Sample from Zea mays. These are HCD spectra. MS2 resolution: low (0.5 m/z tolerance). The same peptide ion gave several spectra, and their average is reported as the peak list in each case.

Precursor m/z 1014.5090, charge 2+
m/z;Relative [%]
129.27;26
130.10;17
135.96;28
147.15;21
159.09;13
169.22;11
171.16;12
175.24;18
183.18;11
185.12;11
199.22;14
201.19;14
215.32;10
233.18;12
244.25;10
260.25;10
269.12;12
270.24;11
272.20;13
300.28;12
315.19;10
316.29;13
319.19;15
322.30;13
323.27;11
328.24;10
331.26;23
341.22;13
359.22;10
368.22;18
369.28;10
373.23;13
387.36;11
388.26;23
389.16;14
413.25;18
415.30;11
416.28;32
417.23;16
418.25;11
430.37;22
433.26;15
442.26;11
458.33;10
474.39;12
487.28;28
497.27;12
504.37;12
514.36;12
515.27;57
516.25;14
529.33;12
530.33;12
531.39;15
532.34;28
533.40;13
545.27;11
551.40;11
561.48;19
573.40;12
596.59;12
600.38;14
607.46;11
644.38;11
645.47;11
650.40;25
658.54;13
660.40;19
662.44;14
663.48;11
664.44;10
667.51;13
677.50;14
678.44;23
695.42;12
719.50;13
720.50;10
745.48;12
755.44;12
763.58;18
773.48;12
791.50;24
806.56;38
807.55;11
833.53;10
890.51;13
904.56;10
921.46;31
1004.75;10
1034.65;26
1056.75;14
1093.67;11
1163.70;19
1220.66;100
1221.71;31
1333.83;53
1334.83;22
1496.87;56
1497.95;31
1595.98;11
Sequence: GGFGNVYLGEIDSGTMVAIK
ID confidence: 0.99
Formula: C90H142N22O29S | Theoretical neutral mass: 2027.0034 Da | Share of listed intensity explained: 51% | Backbone bonds with an ion: 16 of 19
Marked peaks: {"y_12": 1220.66, "b_6-17": 515.27, "y_14": 1496.87, "y_13": 1333.83, "y_8": 806.56, "b_5-17": 416.28, "y_12 M+1": 1221.71, "y_14 M+1": 1497.95, "y_9": 921.46, "b_6": 532.34, "y_1-18": 129.27, "y_10": 1034.65, "b_8-17": 791.50, "y_3": 331.26, "b_7-17": 678.44, "y_13 M+1": 1334.83, "y_4": 430.37, "y_1": 147.15, "y_5": 561.48, "y_11": 1163.70, "b_4": 319.19, "b_5": 433.26, "b_6-17 M+1": 516.25, "y_6": 662.44, "y_7": 719.50, "y_13(2+) or a_7": 667.51, "b_6 M+1": 533.40, "b_6-18": 514.36, "a_6": 504.37, "b_7": 695.42, "y_8 M+1": 807.55, "b_5-18": 415.30, "y_6-17": 645.47, "y_15": 1595.98, "y_9-17": 904.56, "b_3-18": 244.25, "y_2": 260.25}